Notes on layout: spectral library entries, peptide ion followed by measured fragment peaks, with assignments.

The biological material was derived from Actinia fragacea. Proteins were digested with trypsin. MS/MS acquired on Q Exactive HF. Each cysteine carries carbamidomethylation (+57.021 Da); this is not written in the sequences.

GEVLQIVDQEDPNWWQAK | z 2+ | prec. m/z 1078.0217
<pre>
107.240,6.5
113.319,7.9
120.080,8.5
162.517,7.8
179.047,17.0
187.070,42.2 [b2+]
210.796,37.3
210.807,9.3
213.158,14.9 [VL internal]
214.153,10.7 [LQ-CO internal]
218.149,19.7 [y2+]
227.102,11.3
242.149,50.0 [LQ internal]
258.143,10.3 [a3+]
286.138,93.2 [b3+]
292.131,12.1
326.168,7.5
329.179,15.2 [y3-NH3+]
341.217,17.1 [VLQ internal]
346.207,20.4 [y3+]
357.174,7.3
368.748,8.3
371.227,13.2 [a4+]
397.169,7.9
399.220,35.9 [b4+]
411.184,11.2
475.053,8.1
499.286,7.4 [a5+]
510.254,21.6 [b5-NH3+]
518.225,13.4
527.279,31.3 [b5+]
532.284,51.3 [y4+]
569.324,7.9
594.065,7.1
612.366,11.2 [a6+]
626.344,8.7
640.362,30.4 [b6+]
643.255,11.1
718.364,12.9 [y5+]
739.430,16.1 [b7+]
783.350,12.3 [PNWWQA internal]
929.457,100.0 [y7+]
947.426,8.8
1044.486,21.4 [y8+]
1174.519,9.7
1284.555,13.8 [y10-NH3+]
1301.576,16.3 [y10+]
1416.613,39.4 [y11+]
1515.677,46.3 [y12+]
1520.421,8.9
1628.746,25.4 [y13+]
2049.156,8.5
</pre>
Match probability: 0.99

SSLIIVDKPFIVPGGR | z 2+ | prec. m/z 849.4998
<pre>
120.080,12.2 [imm(F)]
129.102,17.1
136.075,14.3
185.091,10.7
201.086,10.1
201.122,8.4 [SL internal]
210.273,18.7
211.143,7.7
227.174,9.9 [LI internal]
228.133,14.6
229.117,8.3
244.128,8.5 [DK internal]
246.143,10.0
253.117,11.8
256.165,8.0
261.122,9.4
270.143,35.3 [b3-H2O+]
270.179,7.7
288.117,7.5
288.154,45.2 [b3+]
296.123,7.9
313.185,31.1
314.133,18.7
327.201,7.4
330.128,8.1
341.216,9.7
373.242,12.2 [a4+]
383.226,7.5 [b4-H2O+]
384.223,7.9
384.256,10.0
385.170,23.1
385.261,14.1
386.212,29.7 [y4+]
389.179,13.7
401.237,53.2 [b4+]
412.253,26.6
426.267,13.7
463.178,15.1
469.310,8.2
483.289,14.2
484.293,14.4
485.279,9.8 [y5+]
486.325,7.8 [a5+]
496.200,11.4
497.305,9.6
498.307,16.4
498.345,9.9
506.258,15.0
514.211,31.2
514.322,19.0 [b5+]
526.339,13.0
583.229,11.6
596.375,7.4
597.375,16.2
601.241,14.0
661.367,14.1
666.268,9.0
705.919,8.3 [y13++]
813.318,8.2
842.484,100.0 [y8+]
970.578,36.9 [y9+]
1085.604,38.3 [y10+]
1184.673,49.4 [y11+]
1297.756,41.0 [y12+]
</pre>
Match probability: 0.99

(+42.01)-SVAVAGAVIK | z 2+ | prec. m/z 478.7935
<pre>
104.053,14.6
120.081,100.0
129.102,15.8 [y1-H2O+]
136.075,18.4
142.624,8.6
143.117,19.7
147.112,22.4 [y1+]
159.091,17.7
188.306,11.9
210.407,54.9
211.107,43.2 [b2-H2O+]
215.138,11.2
229.117,32.5 [b2+]
260.196,15.9 [y2+]
262.139,13.3
266.608,9.8
267.148,19.6
299.169,21.0 [AVAG internal]
300.154,60.2 [b3+]
333.191,18.6
347.052,10.5
362.457,9.6
374.632,9.9
399.224,9.5 [b4+]
409.206,14.6
465.965,10.2
487.321,17.7 [y5+]
524.681,10.1
558.357,46.8 [y6+]
630.593,12.0
657.425,32.7 [y7+]
666.804,11.0
673.399,16.4
728.460,33.3 [y8+]
779.676,11.2
</pre>
Match probability: 0.99